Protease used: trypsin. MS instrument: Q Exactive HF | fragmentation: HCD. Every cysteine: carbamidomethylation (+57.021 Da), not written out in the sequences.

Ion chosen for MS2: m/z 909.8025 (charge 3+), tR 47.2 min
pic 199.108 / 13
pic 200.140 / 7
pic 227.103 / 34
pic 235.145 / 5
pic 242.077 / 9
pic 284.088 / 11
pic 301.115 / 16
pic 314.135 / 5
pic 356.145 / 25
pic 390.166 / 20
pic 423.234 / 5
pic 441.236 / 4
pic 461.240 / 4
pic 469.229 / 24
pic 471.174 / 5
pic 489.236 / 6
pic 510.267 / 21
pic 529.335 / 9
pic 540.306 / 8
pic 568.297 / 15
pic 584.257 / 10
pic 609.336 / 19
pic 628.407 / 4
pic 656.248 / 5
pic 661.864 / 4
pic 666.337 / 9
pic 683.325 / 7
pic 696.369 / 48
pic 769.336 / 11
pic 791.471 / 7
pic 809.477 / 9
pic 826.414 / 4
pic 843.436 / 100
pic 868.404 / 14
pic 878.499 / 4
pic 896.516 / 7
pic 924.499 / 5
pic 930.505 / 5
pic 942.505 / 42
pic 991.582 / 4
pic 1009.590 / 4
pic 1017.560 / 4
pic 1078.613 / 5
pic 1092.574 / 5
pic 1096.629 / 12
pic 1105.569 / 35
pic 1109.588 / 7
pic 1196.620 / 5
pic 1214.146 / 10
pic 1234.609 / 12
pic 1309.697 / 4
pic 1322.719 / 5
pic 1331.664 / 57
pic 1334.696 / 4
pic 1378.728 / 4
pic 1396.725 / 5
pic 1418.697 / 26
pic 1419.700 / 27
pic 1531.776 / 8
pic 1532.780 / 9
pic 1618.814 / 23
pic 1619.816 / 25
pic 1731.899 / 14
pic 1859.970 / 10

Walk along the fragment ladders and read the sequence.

Precursor: m/z 909.8025; charge: 3+; neutral mass: 2726.386 Da.

Reading from the C-terminal end, the y series starts at water plus a proton (19.018):
y 423.234: +404.216 = a gap of unknown composition
y 510.267: +87.033 = S
y 609.336: +99.069 = V
y 696.369: +87.033 = S
y 843.436: +147.067 = F
y 942.505: +99.069 = V
y 1105.569: +163.064 = Y
y 1234.609: +129.040 = E
y 1331.664: +97.055 = P
y 1418.697: +87.033 = S
y 1531.776: +113.079 = L/I
y 1618.814: +87.038 = S
y 1731.899: +113.085 = L/I
MH+ - last y ion: 995.49 = a gap of unknown composition

In the b series, reading runs from the N-terminus and begins at a proton (1.007):
b 301.115: +300.108 = a gap consistent with H + Y, or N + W
b 656.248: +355.133 = a gap of unknown composition
b 769.336: +113.088 = L/I
b 868.404: +99.068 = V
b 1109.588: +241.184 = a gap consistent with K + L/I
b 1196.620: +87.032 = S
b 1309.697: +113.077 = L/I
b 1396.725: +87.028 = S

The complement of y 1731.899 lies 128.10 from b 868.404: K

What the steps support is (300.108 Da)(355.133 Da)LVKLSLSPEYVFSVS(404.216 Da); they leave the rest open. Read L as L or I.

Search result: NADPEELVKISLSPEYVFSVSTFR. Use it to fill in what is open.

300.108: NAD, 300.107 by calculation
355.133: PEE, 355.138 by calculation
404.216: TFR, 404.217 by calculation
Whole peptide: calculated 2726.380 Da, measured 2726.386.

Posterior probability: 99%
Identified fragments:
| m/z | ion |
|---|---|
| 199.108 | int. PE-CO |
| 227.103 | int. PE |
| 284.088 | b3-NH3 |
| 301.115 | b3 |
| 314.135 | int. SPE |
| 356.145 | int. PEE |
| 390.166 | int. PEY |
| 423.234 | y3 |
| 469.229 | int. PEEL |
| 471.174 | int. DPEE |
| 489.236 | int. PEYV |
| 510.267 | y4 |
| 568.297 | int. PEELV |
| 609.336 | y5 |
| 656.248 | b6 |
| 666.337 | y11^2 |
| 696.369 | y6 |
| 769.336 | b7 |
| 826.414 | y7-NH3 |
| 843.436 | y7 |
| 868.404 | b8 |
| 924.499 | y8-H2O |
| 930.505 | y16^2 |
| 942.505 | y8 |
| 1105.569 | y9 |
| 1109.588 | b10 |
| 1196.620 | b11 |
| 1214.146 | y21^2 |
| 1234.609 | y10 |
| 1309.697 | b12 |
| 1331.664 | y11 |
| 1378.728 | b13-H2O |
| 1396.725 | b13 |
| 1418.697 | y12 |
| 1419.700 | y12 M+1 |
| 1531.776 | y13 |
| 1532.780 | y13 M+1 |
| 1618.814 | y14 |
| 1619.816 | y14 M+1 |
| 1731.899 | y15 |